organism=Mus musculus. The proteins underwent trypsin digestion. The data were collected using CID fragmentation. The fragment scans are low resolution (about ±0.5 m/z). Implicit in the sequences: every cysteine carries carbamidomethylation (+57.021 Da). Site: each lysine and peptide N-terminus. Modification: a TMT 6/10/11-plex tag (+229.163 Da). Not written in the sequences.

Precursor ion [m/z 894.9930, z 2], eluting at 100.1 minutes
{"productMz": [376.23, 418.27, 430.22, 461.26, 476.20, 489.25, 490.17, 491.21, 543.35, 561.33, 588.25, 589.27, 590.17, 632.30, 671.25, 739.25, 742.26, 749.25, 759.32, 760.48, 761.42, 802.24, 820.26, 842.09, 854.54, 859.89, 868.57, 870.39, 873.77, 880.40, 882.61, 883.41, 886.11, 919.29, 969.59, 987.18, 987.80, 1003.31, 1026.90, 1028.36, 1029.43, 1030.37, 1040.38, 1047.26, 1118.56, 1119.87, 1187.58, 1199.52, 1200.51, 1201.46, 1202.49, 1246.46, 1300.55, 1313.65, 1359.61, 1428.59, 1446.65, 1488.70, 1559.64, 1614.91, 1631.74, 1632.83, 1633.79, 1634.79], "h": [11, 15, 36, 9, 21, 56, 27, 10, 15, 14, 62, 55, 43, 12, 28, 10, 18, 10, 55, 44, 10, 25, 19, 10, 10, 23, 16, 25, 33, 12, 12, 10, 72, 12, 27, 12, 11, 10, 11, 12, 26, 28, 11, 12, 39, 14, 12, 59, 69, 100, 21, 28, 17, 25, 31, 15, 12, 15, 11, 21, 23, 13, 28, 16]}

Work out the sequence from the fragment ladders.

The 2+ precursor ion, m/z 894.9930, has neutral mass 1787.971 Da.

y-ion series, C-terminus onward, starting at 19.018 (water plus a proton):
y ion 489.25: +470.23 = a mass that would fit K(+229.16) + L/I
y ion 749.25: +260.00 = a mass that would fit E + M, or F + L/I, or L/I + M(+15.99), or P + Y
y ion 820.26: +71.01 = A
y ion 919.29: +99.03 = V
y ion 1047.26: +127.97 = Q
y ion 1118.56: +71.30 = A
y ion 1246.46: +127.90 = Q
y ion 1359.61: +113.15 = L/I
y ion 1488.70: +129.09 = E
From the end of the y ladder to the whole peptide (MH+): 300.28 = A with the terminal +229.16

Take a proton (1.007) as the start and read the b series from the N-terminus:
b2 430.22: +429.21 = a mass that would fit A + E, or L/I + S, or T + V, after taking off the terminal +229.16
b3 543.35: +113.13 = L/I
b4 671.25: +127.90 = Q
b5 742.26: +71.01 = A
b6 870.39: +128.13 = Q
b7 969.59: +99.20 = V
b8 1040.38: +70.79 = A
b9 1187.58: +147.20 = F
b10 1300.55: +112.97 = L/I
b11 1428.59: +128.04 = Q
b ion 1614.91: +186.32 = a mass that would fit W, or A + D, or E + G, or S + V
Going from the last b ion to the whole peptide (MH+ minus water): 156.06 = R

Together the steps give AELQAQVAFLQ[186.32]R, with each open stretch written as its mass. L is written for L/I.

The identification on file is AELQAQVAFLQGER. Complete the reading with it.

GE weighs 186.064, for the gap of 186.32.
Its calculated mass is 1787.973 Da, and the precursor gives 1787.971.

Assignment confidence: confident
Fragment matches:
430.22: b2
489.25: y4
543.35: b3
671.25: b4
742.26: b5
749.25: y6
820.26: y7
870.39: b6
886.11: precursor-H2O++
919.29: y8
969.59: b7
1029.43: y9-H2O
1040.38: b8
1047.26: y9
1118.56: y10
1187.58: b9
1246.46: y11
1300.55: b10
1359.61: y12
1428.59: b11
1488.70: y13
1614.91: b13